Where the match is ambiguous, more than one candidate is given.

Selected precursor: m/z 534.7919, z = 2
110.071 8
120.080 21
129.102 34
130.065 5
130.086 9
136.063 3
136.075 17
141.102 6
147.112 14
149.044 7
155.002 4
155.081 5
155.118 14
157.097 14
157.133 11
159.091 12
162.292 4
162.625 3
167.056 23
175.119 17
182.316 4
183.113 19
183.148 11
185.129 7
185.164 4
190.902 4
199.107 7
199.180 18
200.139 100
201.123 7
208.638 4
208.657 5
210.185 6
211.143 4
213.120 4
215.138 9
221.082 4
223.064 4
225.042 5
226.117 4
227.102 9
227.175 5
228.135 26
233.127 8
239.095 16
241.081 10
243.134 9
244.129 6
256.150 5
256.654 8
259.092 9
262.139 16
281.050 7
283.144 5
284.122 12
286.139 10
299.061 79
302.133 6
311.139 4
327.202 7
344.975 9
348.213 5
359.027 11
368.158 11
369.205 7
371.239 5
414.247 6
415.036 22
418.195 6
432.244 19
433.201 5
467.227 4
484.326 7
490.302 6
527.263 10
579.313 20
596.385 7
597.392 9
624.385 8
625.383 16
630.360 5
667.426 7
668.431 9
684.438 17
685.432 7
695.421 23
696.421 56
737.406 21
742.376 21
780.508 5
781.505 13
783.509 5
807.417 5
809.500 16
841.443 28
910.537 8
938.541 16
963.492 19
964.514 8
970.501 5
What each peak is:
y1+ +K	147.112
y2+ +D	262.139
y4+ +GL	432.244
y5+ +F	579.313
y6+ +Y	742.376
y7+ +V	841.443
b2+ +NI	228.135
b3+ +V	327.202
y1-H2O+	129.102
y1-NH3+	130.086
y2-H2O+	244.129
a2+	200.139
internal GLD	286.139
internal YFG	368.158
internal VYFG	467.227
Imm-F	120.080
Imm-Y	136.075
Shortlist:
1. NIVYFGLDK (0.99)
Elemental formula: C51H77N11O14; Monoisotopic mass: 1067.5651 Da; Error: +3.8 ppm; Share of listed intensity explained: 30%; Peptide ends: one end was not made by the enzyme

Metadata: Protease for the digest: trypsin. Spectra were acquired by HCD fragmentation; the instrument was Q Exactive.